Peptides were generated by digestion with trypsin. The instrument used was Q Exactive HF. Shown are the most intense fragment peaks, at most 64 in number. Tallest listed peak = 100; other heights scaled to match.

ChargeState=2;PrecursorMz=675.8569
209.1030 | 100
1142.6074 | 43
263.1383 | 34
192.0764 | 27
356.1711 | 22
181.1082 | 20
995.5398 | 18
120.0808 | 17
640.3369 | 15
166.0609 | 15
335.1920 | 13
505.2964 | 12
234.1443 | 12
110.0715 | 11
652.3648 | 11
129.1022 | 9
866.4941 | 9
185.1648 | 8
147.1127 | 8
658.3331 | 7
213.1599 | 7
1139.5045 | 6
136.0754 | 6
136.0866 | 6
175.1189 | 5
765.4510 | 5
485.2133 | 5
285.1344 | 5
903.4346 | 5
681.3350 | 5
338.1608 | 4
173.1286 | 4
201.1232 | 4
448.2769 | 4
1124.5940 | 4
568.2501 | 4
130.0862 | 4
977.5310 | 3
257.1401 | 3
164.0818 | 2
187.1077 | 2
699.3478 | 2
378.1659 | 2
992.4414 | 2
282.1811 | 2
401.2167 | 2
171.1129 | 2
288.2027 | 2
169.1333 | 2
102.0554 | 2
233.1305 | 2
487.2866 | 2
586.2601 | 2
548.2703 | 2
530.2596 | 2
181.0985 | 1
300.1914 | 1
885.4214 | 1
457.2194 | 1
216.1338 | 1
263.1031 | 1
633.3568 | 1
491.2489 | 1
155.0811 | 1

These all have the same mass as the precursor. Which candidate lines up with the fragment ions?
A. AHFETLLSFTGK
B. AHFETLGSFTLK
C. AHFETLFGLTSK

C. b and y ions matched in the spectrum: 12 for A, 12 for B and 17 for C.

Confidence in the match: very strong, 99%
Peak annotations: b2 at 209.1030, y10 at 1142.6074, b3 at 356.1711, a2 at 181.1082, y9 at 995.5398, Imm-F at 120.0808, y11^2 at 640.3369, y3 at 335.1920, y5 at 505.2964, y2 at 234.1443, Imm-H at 110.0715, y6 at 652.3648, y1-H2O at 129.1022, y8 at 866.4941, y1 at 147.1127, y7 at 765.4510, b4 at 485.2133, internal HF at 285.1344, b8 at 903.4346, b6-H2O at 681.3350, b3-H2O at 338.1608, y4 at 448.2769, y10-H2O at 1124.5940, b5-H2O at 568.2501, y1-NH3 at 130.0862, y9-H2O at 977.5310, internal HF-CO at 257.1401, b6 at 699.3478, internal FET at 378.1659, internal GL at 171.1129, Imm-E at 102.0554, y5-H2O at 487.2866, b5 at 586.2601, b8-H2O at 885.4214, a4 at 457.2194, y2-H2O at 216.1338, internal FETL at 491.2489